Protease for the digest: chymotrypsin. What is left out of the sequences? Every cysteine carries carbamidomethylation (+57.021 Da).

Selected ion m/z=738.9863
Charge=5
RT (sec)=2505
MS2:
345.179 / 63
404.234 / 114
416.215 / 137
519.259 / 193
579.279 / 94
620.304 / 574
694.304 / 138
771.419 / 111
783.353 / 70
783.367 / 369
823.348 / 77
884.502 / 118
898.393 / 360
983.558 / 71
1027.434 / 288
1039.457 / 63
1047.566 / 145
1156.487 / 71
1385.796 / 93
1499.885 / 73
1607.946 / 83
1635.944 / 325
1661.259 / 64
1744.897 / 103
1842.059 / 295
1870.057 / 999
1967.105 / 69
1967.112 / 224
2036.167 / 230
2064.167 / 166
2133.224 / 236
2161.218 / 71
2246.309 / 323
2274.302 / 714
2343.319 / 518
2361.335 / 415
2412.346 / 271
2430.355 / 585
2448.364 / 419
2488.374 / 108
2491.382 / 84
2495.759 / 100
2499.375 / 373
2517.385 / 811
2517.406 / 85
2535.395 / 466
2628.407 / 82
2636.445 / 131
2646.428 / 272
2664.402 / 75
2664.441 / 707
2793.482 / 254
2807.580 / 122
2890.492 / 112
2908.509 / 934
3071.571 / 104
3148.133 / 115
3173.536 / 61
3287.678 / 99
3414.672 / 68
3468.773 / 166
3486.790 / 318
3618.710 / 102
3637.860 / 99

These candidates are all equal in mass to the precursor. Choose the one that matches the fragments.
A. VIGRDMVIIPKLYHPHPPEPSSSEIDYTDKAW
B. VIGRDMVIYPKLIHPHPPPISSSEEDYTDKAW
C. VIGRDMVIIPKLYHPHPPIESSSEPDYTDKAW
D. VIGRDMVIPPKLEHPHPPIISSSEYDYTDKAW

Option: B; peptide: VIGRDMVIYPKLIHPHPPPISSSEEDYTDKAW. Matches (b and y ions) = 16 for A, 26 for B, 16 for C and 12 for D.

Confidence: 0.90
Fragment matches: internal TDK (345.18) | y3 (404.23) | internal TDKA (416.22) | y4 (519.26) | y5 (620.30) | b7 (771.42) | y6 (783.37) | b8 (884.50) | y7 (898.39) | y8 (1027.43) | b9 (1047.57) | y9 (1156.49) | b12 (1385.80) | a14 (1607.95) | b14 (1635.94) | a16 (1842.06) | b16 (1870.06) | b17 (1967.11) | a18 (2036.17) | b18 (2064.17) | a19 (2133.22) | b19 (2161.22) | a20 (2246.31) | b20 (2274.30) | b21-H2O (2343.32) | b21 (2361.34) | b22-H2O (2430.36) | b22 (2448.36) | b23-H2O (2517.39) | b23 (2535.40) | a24 (2636.45) | b24-H2O (2646.43) | b24 (2664.44) | b25 (2793.48) | b26-H2O (2890.49) | b26 (2908.51) | b27 (3071.57) | b29 (3287.68) | b31-H2O (3468.77) | b31 (3486.79)